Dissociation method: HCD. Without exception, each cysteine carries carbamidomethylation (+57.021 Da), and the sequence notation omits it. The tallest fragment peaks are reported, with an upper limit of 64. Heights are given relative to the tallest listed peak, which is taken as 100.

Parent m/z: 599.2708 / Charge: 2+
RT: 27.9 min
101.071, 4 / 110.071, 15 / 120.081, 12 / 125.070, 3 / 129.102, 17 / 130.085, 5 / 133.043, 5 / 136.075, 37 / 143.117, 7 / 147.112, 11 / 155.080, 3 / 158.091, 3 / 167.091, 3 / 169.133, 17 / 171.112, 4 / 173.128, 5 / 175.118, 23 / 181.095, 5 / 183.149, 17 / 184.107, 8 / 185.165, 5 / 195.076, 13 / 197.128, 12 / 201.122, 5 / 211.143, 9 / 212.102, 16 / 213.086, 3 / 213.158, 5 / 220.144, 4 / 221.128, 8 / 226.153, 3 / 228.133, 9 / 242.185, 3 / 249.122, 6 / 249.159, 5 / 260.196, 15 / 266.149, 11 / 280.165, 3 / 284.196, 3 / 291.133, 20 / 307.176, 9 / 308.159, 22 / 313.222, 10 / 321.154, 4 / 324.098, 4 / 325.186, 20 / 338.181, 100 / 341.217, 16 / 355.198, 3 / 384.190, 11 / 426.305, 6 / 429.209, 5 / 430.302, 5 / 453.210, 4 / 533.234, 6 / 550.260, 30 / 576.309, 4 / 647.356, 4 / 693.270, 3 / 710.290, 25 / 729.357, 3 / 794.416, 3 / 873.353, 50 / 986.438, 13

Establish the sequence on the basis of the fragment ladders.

The neutral mass calculated from the precursor m/z 599.2708 and charge 2+ is 1196.527 Da.

y series | from C-terminus | start H2O + H+ (19.018):
y1 175.118: +156.100 = R
y2 338.181: +163.063 = Y
y3 453.210: +115.029 = D
y4 550.260: +97.050 = P
y5 710.290: +160.030 = C(+57.02)
y6 873.353: +163.063 = Y
y7 986.438: +113.085 = L/I
The gap from the last y ion to the whole peptide (MH+) is 211.10, which corresponds to a mass that would fit N + P

The b ladder begins at 1.007 (a proton) and is read from the N-terminus:
b2 212.102: +211.095 = a mass that would fit N + P
b3 325.186: +113.084 = L/I

Combined: <211.095>LYCPDYR. These steps give only the mass of each gap. Read L as L or I.

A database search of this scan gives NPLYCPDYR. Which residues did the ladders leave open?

NP weighs 211.096, for the gap of 211.095.
Calculated mass 1196.528 Da; observed 1196.527 Da.

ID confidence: 0.99
Peak identities: imm C(cam) (133.043) | imm Y (136.075) | y1-NH3 (158.091) | y1 (175.118) | int. PL-CO (183.149) | a2 (184.107) | b2-NH3 (195.076) | int. PL (211.143) | b2 (212.102) | int. PD (213.086) | b3-H2O (307.176) | b3-NH3 (308.159) | y2-NH3 (321.154) | int. YC (324.098) | b3 (325.186) | y2 (338.181) | y3 (453.210) | y4-NH3 (533.234) | y4 (550.260) | y5-NH3 (693.270) | y5 (710.290) | y6 (873.353) | y7 (986.438)